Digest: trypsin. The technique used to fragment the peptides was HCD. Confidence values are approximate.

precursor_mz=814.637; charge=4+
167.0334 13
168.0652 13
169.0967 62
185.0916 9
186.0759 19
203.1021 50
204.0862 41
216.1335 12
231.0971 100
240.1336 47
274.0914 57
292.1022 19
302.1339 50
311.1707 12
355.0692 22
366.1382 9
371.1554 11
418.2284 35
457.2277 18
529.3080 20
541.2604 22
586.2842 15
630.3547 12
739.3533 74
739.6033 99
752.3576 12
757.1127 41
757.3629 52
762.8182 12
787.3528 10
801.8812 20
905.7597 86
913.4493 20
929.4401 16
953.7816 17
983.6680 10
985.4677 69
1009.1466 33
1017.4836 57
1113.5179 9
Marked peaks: 169.0967 = internal AP; 185.0916 = internal PS; 203.1021 = a2; 216.1335 = y2-H2O; 231.0971 = b2; 240.1336 = internal APA; 302.1339 = b3; 311.1707 = internal APAA; 371.1554 = internal PASD; 418.2284 = y4; 541.2604 = b6; 586.2842 = internal PASDSK; 739.3533 = y31++++; 739.6033 = y31++++ iso1; 757.1127 = y32++++; 757.3629 = y32++++ iso1; 801.8812 = y17++; 905.7597 = y28+++; 929.4401 = y29+++; 985.4677 = y31+++; 1009.1466 = y32+++; 1017.4836 = y11
Sequence: TEAPAAPAAQETK[Carbamidomethyl]SDGAPASDSKPGSSEAAPSSK
Est. probability: 20%
Alternatives: TEAPAAPAAQE[Carbamidomethyl]TKSDGAPASDSKPGSSEAAPSSK (10%)
The fragments leave the site open.